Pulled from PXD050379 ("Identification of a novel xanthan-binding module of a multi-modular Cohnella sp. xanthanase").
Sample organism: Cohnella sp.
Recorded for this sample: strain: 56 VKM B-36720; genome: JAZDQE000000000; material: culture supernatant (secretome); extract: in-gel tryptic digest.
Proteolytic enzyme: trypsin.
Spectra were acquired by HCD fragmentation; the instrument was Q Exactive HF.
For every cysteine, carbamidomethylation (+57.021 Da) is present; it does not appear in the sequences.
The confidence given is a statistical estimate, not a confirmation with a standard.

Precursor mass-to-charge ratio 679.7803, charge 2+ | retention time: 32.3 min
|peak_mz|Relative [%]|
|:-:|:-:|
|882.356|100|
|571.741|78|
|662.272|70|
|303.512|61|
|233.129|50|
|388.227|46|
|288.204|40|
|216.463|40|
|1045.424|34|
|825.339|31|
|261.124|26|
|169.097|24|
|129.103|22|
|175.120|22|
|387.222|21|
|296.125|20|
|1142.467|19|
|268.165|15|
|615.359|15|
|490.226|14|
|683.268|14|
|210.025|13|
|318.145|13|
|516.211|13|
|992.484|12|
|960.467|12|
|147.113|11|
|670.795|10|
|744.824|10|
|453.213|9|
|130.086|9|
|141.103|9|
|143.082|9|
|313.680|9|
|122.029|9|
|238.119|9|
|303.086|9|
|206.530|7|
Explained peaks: 175.120 = y1 | 490.226 = y4 | 662.272 = y6 | 825.339 = y7 | 882.356 = y8 | 1045.424 = y9 | 1142.467 = y10 | 571.741 = y10 2+ | 296.125 = b3-H2O | 516.211 = b5-H2O | 233.129 = int(PY-CO) | 261.124 = int(PY) | 318.145 = int(PYG)
Rank 1: ESPYGYGDDAER
Match confidence: almost certain
Mods: none | Elemental formula: C57H79N15O24 | Explained intensity: 52% | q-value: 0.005 | From protein: Glycogen synthase (glgA, A0ABT6TF46) | Residues: 96-107 | Order not shown by the fragments: E1-S2, G7-D8, D9-E11